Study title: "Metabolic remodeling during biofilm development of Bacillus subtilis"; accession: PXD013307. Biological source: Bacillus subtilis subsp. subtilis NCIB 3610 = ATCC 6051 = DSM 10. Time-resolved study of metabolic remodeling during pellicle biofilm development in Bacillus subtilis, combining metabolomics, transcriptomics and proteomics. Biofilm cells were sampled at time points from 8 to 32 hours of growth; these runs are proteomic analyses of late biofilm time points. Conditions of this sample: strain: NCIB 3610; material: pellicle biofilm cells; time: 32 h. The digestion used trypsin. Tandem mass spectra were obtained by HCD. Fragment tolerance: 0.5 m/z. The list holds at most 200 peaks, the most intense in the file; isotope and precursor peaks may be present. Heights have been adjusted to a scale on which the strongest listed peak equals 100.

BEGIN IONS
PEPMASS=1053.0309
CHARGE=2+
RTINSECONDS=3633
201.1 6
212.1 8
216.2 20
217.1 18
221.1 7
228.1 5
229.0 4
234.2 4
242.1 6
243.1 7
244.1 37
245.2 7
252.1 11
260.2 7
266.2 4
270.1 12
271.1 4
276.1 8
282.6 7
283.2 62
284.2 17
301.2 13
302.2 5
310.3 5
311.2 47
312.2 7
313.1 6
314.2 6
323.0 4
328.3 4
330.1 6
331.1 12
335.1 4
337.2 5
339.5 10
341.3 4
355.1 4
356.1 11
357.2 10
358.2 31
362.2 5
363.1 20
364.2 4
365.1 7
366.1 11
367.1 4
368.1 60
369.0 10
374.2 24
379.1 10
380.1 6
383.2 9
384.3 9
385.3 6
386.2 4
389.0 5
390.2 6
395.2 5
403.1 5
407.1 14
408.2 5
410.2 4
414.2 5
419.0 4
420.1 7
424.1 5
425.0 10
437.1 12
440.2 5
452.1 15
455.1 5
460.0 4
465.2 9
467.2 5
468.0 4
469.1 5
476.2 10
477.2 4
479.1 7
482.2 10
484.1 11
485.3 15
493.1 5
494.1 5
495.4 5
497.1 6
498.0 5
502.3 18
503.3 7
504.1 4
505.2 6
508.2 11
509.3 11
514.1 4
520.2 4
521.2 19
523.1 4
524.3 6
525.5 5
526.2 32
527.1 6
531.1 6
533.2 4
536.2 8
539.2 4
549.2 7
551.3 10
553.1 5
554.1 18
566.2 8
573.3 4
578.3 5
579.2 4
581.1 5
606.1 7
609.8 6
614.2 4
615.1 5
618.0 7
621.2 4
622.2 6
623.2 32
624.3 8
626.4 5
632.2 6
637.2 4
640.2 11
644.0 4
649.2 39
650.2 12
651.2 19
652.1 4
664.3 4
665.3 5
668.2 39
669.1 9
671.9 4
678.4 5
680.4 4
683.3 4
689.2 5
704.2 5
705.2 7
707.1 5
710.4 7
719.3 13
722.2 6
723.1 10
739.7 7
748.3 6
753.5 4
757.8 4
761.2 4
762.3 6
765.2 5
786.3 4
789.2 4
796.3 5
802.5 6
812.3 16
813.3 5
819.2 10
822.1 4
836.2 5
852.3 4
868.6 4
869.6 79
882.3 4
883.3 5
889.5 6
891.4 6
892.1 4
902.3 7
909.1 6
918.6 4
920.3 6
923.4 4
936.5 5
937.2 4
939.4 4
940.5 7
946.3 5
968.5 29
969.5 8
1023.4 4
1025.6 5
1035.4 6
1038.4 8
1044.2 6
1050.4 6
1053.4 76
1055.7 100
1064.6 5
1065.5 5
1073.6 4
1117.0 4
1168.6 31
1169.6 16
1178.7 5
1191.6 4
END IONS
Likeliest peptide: FYGWNPATLSVGYFQNIK
Est. probability: 99%
PTMs: none; Precursor mass error: +2.6 ppm; Share of listed intensity explained: 38%; Backbone bonds with an ion: 13 of 17; Organism: Bacillus subtilis; Order not fixed by the main ion series: F1-Y2, A7-T8, V11-G12, I17-K18
Explained peaks: 260.2 y2, 283.2 a2, 311.2 b2, 368.1 b3, 369.0 b3 13C, 374.2 y3, 485.3 y4-NH3, 502.3 y4, 503.3 y4 13C, 526.2 a4, 536.2 b4-H2O, 554.1 b4, 640.2 a5, 649.2 y5, 651.2 b5-NH3, 652.1 b5-NH3 13C, 668.2 b5, 669.1 b5 13C, 719.3 y13^2, 748.3 b6-NH3, 765.2 b6, 812.3 y6, 813.3 y6 13C, 819.2 b7-NH3, 869.6 y7 or y15^2, 968.5 y8, 969.5 y8 13C, 1050.4 b9, 1055.7 y9, 1168.6 y10, 1169.6 y10 13C